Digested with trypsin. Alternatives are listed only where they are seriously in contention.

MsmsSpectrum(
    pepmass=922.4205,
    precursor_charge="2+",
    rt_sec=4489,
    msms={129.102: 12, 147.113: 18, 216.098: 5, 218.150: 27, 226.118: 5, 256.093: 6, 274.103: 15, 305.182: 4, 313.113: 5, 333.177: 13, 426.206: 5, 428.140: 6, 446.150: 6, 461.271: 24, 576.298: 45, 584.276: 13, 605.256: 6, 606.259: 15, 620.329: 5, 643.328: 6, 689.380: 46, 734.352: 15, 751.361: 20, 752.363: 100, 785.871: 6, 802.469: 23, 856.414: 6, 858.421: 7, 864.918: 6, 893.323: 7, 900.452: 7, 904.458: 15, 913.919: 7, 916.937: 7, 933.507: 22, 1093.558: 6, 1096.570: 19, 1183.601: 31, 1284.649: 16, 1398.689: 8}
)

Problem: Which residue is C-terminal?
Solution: K, lysine.

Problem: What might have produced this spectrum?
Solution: DGTGDNTSYMIIDKDAK 0.99

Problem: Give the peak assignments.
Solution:
  129.102 y1-H2O
  147.113 y1
  216.098 int(NT)
  218.150 y2
  256.093 b3-H2O
  274.103 b3
  313.113 b4-H2O
  333.177 y3
  428.140 b5-H2O
  446.150 b5
  461.271 y4
  576.298 y5
  689.380 y6
  785.871 y14^2
  802.469 y7
  893.323 b9-H2O
  933.507 y8
  1096.570 y9
  1183.601 y10
  1284.649 y11
  1398.689 y12

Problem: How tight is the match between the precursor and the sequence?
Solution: Taking 922.4226 as the calculated m/z, the error equals -2.2 ppm.

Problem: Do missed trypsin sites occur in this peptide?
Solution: The count is 1, after K14.

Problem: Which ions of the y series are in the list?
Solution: y1, y2, y3, y4, y5, y6, y7, y8, y9, y10, y11, y12 and y14.